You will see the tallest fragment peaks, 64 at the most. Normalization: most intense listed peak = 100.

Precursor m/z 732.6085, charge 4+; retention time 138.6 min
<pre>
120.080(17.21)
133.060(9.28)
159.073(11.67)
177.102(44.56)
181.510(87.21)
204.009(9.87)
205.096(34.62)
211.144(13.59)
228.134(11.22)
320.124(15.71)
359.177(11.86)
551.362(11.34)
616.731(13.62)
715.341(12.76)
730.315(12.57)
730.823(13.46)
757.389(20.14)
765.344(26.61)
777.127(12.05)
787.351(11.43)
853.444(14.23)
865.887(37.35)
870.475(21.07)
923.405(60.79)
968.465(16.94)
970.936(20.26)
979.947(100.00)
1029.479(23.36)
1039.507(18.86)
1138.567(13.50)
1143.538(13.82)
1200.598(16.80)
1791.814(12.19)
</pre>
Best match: GFDPLLNLVLDGTIEYMRDPDDQYK (confidence 0.90)
Molecular formula: C131H199N31O43S | Calculated mass: 2926.4059 Da | Explained intensity: 63% | Protein match: U6 snRNA-associated Sm-like protein LSm7 (LSM7, Q9UK45) | Location: 39-63 | Taxon: Homo sapiens | Precursor neutral mass: 2926.405 Da | Order not fixed by the main ion series: G1-F2, P4-N7, G12-I14, E15-D19, P20-K25
Assigned peaks:
* 765.344 = y6
* 730.315 = y11^2
* 865.887 = y14^2
* 923.405 = y15^2
* 979.947 = y16^2
* 1029.479 = y17^2
* 205.096 = b2
* 320.124 = b3
* 757.389 = b7
* 870.475 = b8
* 970.936 = y16-H2O^2
* 853.444 = b8-NH3
* 177.102 = a2
* 211.144 = internal PL
* 228.134 = internal LN
* 120.080 = F immonium
* 730.823 = y11^2 isotope

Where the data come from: organism=Homo sapiens. Experimental condition: strain: HEK293T; material: cells; genotype: overexpression of FLAG-tagged LARS; extract: anti-FLAG affinity purification, in-gel digest of LARS band. Enzyme used for proteolysis: trypsin. Mass spectrometer: Orbitrap Eclipse.